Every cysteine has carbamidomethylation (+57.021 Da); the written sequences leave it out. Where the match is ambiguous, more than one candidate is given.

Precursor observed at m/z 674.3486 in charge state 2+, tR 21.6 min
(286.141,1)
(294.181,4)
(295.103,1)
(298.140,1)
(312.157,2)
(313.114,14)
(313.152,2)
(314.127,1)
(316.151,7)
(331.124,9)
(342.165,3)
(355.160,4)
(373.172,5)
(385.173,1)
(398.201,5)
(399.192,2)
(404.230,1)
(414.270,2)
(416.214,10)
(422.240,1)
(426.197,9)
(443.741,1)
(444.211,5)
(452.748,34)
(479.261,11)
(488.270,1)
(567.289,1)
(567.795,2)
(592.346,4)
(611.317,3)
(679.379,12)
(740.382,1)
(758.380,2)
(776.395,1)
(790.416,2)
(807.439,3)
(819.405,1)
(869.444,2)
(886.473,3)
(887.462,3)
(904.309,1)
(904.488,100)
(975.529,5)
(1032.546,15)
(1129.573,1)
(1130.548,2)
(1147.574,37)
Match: SIDGAPQSLGQFK
Confidence in the match: high, 99%
Also possible: none found
Mods: none
Formula: C59H94N16O20
Calculated mass: 1346.6830 Da
Precursor mass error: -0.3 ppm
Share of listed intensity explained: 86%
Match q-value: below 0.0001
Precursor neutral mass: 1346.683 Da
Residues the ladder does not order: S1-I2, F12-K13
Fragment annotation: 294.181 is y2 +FK; 422.240 is y3 +Q; 479.261 is y4 +G; 592.346 is y5 +L; 679.379 is y6 +S; 807.439 is y7 +Q; 904.488 is y8 +P; 452.748 is y8²⁺; 975.529 is y9 +A; 488.270 is y9²⁺; 1032.546 is y10 +G; 1147.574 is y11 +D; 316.151 is b3 +SID; 373.172 is b4 +G; 444.211 is b5 +A; 869.444 is b9; 404.230 is y3-H2O; 790.416 is y7-NH3; 886.473 is y8-H2O; 887.462 is y8-NH3; 443.741 is y8-H2O²⁺; 1129.573 is y11-H2O; 1130.548 is y11-NH3; 298.140 is b3-H2O; 355.160 is b4-H2O; 426.197 is b5-H2O; 416.214 is a5; 286.141 is internal IDG; 313.152 is internal PQS; 611.317 is internal PQSLGQ

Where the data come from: The origin of the sample is Myxococcus xanthus DK 1622. Conditions of this sample: strain: DK1622 background; material: cells. Peptides were generated by digestion with trypsin. Data were collected with HCD fragmentation on Orbitrap Exploris 480.